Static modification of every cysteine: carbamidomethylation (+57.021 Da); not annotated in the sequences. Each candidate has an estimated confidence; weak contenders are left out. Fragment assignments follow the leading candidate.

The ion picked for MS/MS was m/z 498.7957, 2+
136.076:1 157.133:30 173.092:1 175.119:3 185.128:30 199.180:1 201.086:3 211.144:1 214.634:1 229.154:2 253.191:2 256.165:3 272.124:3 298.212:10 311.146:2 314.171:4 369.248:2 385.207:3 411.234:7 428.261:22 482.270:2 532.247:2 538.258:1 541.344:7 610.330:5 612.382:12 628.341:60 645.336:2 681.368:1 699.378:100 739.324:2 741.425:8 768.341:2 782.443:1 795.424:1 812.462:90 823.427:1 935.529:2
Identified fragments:
m/z 699.378: y(7)
m/z 812.462: y(8)
m/z 628.341: y(6)
m/z 157.133: a(2)
m/z 185.128: b(2)
m/z 428.261: y(4)
m/z 298.212: b(3)
m/z 411.234: y(4)-NH3
m/z 610.330: y(6)-H2O
m/z 314.171: int. LAE
m/z 385.207: int. LAEA
m/z 201.086: int. AE
m/z 175.119: y(1)
m/z 272.124: int. AEA
m/z 482.270: y(5)-NH3
m/z 369.248: b(4)
m/z 173.092: int. AE-CO
m/z 681.368: y(7)-H2O
First choice: ALLAEAPGVR (very high, 99%)
Modifications: none; Mass error: +0.5 ppm; Backbone bonds with an ion: 5 of 9; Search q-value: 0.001; Protein match: Aspartate-semialdehyde dehydrogenase (asd, A0A6N2RPV9); Position in protein: 277-286; Neutral mass: 995.577 Da

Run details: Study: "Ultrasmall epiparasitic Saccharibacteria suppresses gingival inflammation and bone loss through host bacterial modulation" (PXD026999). The sample was prepared from Schaalia odontolytica. Digestion was done with trypsin. Recorded on Orbitrap Fusion.